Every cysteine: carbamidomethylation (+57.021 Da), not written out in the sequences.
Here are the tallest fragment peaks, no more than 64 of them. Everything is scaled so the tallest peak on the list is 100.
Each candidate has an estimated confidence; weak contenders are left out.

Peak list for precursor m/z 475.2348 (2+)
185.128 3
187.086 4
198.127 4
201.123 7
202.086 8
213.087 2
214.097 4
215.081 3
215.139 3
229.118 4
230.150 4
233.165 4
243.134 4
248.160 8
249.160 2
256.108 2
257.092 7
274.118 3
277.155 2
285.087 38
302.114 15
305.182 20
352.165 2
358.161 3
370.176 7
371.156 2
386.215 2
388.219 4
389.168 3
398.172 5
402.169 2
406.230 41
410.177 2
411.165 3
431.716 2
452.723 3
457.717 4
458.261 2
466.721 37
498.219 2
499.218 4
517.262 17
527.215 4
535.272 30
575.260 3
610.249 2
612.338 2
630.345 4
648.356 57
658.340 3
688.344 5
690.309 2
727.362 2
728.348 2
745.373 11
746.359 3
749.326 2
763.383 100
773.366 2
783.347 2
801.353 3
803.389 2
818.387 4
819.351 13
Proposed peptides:
1) WDIETGTK, probability 99%
Modified residues: none; Formula: C42H64N10O15; Monoisotopic mass: 948.4553 Da; Error: -0.2 ppm; Cleavages seen: 6 of 7; Organism: Chaetomium thermophilum; Order taken from the database: T7-K8
Peak assignments:
185.128 3 unassigned
187.086 4 unassigned
198.127 4 unassigned
201.123 7 internal DI-CO
202.086 8 unassigned
213.087 2 unassigned
214.097 4 unassigned
215.081 3 unassigned
215.139 3 internal IE-CO
229.118 4 internal DI
230.150 4 y2-H2O
233.165 4 unassigned
243.134 4 internal IE
248.160 8 y2
249.160 2 unassigned
256.108 2 unassigned
257.092 7 unassigned
274.118 3 a2
277.155 2 unassigned
285.087 38 unassigned
302.114 15 b2
305.182 20 y3
352.165 2 unassigned
358.161 3 internal DIE
370.176 7 unassigned
371.156 2 unassigned
386.215 2 unassigned
388.219 4 y4-H2O
389.168 3 internal ETGT
398.172 5 unassigned
402.169 2 unassigned
406.230 41 y4
410.177 2 unassigned
411.165 3 unassigned
431.716 2 unassigned
452.723 3 unassigned
457.717 4 unassigned
458.261 2 unassigned
466.721 37 prec-NH3^2+
498.219 2 unassigned
499.218 4 unassigned
517.262 17 y5-H2O
527.215 4 unassigned
535.272 30 y5
575.260 3 unassigned
610.249 2 unassigned
612.338 2 unassigned
630.345 4 y6-H2O
648.356 57 y6
658.340 3 unassigned
688.344 5 unassigned
690.309 2 unassigned
727.362 2 unassigned
728.348 2 unassigned
745.373 11 y7-H2O
746.359 3 y7-NH3
749.326 2 unassigned
763.383 100 y7
773.366 2 unassigned
783.347 2 unassigned
801.353 3 unassigned
803.389 2 unassigned
818.387 4 unassigned
819.351 13 unassigned

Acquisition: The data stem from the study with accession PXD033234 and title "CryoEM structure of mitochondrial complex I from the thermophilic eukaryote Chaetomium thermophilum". The sample originates from Thermochaetoides thermophila. Conditions of this sample: material: purified mitochondrial complex I. Digestion: trypsin. For these measurements the instrument was Orbitrap Fusion Lumos and fragmentation was done by HCD.